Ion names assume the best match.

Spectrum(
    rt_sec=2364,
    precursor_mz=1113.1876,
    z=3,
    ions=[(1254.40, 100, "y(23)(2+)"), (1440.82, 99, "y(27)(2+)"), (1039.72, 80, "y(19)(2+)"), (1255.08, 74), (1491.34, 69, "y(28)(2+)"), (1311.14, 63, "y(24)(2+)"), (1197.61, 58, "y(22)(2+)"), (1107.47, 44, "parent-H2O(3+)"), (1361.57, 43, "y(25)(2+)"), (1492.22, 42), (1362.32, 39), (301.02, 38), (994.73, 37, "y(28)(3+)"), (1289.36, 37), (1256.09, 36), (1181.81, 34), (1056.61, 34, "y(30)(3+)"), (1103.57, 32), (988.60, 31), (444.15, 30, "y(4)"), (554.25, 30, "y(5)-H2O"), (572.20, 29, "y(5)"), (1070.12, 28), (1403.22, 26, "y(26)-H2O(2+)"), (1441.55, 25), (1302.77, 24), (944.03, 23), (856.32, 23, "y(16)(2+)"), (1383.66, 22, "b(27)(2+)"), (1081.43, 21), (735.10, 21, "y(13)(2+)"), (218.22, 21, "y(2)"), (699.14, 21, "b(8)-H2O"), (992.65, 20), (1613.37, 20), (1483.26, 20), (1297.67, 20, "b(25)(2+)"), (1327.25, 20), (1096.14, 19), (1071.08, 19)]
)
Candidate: IGGETGTTINSNDYGFGGQKRPLDDGDQPEAK
Match probability: 0.90
Chemical formula: C140H217N41O54
Theoretical neutral mass: 3336.5495 Da
Error: -2.5 ppm
Intensity explained: 59%
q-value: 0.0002
Order taken from the database: I1-G2, G3-E4, G6-T7, S11-D13, Y14-F16, G17-Q19, K20-D25, G26-D27, P29-E30, A31-K32

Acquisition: Organism(s): Xenopus laevis. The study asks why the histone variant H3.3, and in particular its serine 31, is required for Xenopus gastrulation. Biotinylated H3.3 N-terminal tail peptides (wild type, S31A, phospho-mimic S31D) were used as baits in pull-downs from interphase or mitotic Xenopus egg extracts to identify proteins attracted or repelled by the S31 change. The sample: material: egg extract; extract: biotinylated H3.3 N-terminal tail peptide pull-down, streptavidin beads. The sample was digested using trypsin. The spectra come from Orbitrap Fusion, and fragmentation was by HCD. Expect fragment mass errors of up to 0.5 m/z.